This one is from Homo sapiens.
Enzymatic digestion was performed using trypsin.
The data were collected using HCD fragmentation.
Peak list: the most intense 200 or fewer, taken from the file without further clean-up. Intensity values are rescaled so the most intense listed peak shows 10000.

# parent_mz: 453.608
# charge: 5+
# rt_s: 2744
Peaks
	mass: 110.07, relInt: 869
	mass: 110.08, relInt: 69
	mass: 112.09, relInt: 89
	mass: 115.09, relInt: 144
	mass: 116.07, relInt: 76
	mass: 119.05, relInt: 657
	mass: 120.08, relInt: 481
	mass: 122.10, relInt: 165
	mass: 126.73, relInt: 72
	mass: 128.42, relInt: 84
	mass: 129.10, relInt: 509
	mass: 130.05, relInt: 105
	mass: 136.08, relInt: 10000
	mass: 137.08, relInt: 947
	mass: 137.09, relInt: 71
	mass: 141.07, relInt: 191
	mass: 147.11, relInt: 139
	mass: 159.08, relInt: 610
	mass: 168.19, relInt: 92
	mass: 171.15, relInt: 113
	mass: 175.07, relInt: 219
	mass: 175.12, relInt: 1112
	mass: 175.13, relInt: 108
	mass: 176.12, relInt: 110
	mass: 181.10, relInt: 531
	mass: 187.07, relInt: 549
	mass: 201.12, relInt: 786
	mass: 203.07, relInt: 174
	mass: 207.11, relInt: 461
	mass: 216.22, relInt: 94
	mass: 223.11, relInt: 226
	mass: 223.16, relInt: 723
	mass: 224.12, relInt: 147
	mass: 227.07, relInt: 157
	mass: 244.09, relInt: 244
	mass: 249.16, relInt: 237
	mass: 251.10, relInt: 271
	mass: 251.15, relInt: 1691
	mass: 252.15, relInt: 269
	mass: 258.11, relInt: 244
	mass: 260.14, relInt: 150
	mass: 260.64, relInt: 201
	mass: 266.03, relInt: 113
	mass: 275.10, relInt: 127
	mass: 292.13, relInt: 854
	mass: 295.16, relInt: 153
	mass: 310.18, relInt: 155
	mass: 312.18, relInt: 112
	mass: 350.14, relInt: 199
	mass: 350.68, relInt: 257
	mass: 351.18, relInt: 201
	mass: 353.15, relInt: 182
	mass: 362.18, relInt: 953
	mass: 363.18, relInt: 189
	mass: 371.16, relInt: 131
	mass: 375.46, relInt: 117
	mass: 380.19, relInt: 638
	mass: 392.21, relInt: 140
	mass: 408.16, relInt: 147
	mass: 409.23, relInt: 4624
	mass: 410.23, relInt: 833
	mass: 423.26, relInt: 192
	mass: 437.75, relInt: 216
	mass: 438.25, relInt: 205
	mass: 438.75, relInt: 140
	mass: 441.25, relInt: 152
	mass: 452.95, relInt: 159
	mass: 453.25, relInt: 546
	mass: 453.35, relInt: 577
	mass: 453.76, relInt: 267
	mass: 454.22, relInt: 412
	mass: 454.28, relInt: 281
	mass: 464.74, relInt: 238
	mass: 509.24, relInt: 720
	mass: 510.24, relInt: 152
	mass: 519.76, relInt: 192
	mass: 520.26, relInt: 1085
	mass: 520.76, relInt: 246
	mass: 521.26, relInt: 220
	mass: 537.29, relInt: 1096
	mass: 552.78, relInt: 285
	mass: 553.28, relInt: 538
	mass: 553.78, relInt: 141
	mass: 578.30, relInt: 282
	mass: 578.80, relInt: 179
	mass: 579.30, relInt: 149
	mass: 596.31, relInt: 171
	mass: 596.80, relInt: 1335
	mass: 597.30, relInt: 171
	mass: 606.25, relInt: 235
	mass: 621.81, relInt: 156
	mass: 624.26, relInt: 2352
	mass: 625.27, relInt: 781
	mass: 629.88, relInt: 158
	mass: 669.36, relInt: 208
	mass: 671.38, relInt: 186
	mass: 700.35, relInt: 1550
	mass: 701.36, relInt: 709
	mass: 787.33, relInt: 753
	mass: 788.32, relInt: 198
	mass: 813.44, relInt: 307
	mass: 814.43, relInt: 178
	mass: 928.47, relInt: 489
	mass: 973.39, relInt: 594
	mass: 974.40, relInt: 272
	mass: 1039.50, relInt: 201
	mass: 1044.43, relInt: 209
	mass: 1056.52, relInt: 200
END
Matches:
#1 HLEEDYADAYQDLYQPHR with an M+1 precursor [90%]
Chemical formula: C100H139N27O34
Calculated monoisotopic mass: 2261.9978 Da
Backbone bonds with an ion: 15 of 17
Source protein: Voltage-dependent L-type calcium channel subunit beta-3 (CACNB3, P54284)
Taxon: Homo sapiens
Measured neutral mass: 2263.004 Da (M+1 peak)
Order taken from the database: H1-L2, A7-D8
Assigned peaks:
110.07 imm H
112.09 imm R-17
136.08 imm Y
137.08 imm Y isotope
159.08 int(AD-28)
175.12 y1
176.12 y1 isotope
187.07 int(AD)
223.16 a2
244.09 int(QD)
251.15 b2
252.15 b2 isotope
258.11 int(ADA)
260.64 y4-17^2
292.13 int(YQ)
312.18 y2
350.14 int(DYA)
350.68 y5^2
351.18 y5^2 isotope
362.18 b3-18
363.18 b3-18 isotope
380.19 b3
392.21 y3-17
409.23 y3
410.23 y3 isotope
464.74 y7^2
509.24 b4
510.24 b4 isotope
519.76 y8-18^2
520.26 y4-17
521.26 y4-17 isotope
537.29 y4
606.25 b5-18
624.26 b5
625.27 b5 isotope
700.35 y5
701.36 y5 isotope
787.33 b6
788.32 b6 isotope
813.44 y6
928.47 y7
973.39 b8
974.40 b8 isotope
1039.50 y8-17
1044.43 b9
1056.52 y8